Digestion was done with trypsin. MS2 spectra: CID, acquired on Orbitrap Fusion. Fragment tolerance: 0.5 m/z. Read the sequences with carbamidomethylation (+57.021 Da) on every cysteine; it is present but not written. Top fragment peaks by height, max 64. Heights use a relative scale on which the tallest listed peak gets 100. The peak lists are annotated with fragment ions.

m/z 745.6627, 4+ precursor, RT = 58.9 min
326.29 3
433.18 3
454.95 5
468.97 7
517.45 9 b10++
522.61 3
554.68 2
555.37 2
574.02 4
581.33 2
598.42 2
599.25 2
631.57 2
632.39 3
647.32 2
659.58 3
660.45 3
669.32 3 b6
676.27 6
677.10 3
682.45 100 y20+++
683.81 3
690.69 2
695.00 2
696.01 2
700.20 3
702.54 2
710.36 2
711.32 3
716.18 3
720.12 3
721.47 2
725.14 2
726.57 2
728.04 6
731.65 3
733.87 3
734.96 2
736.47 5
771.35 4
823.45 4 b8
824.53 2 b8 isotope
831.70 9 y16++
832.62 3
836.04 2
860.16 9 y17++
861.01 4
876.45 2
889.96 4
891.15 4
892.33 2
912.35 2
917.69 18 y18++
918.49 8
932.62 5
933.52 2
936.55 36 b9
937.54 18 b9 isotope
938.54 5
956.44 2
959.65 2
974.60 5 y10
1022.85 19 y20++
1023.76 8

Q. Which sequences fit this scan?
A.
#1 IAQERAPGLPIDGPLQYDAASVASVGKQK - secure

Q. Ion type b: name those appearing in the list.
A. b6, b8, b9 and b10.

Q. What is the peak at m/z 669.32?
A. Assignment for m/z 669.32: b6, i.e. the first 6 residues (IAQERA), charge 1+.

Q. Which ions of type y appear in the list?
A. y10, y16, y17, y18 and y20.

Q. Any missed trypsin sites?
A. 2, namely after R5 and K27.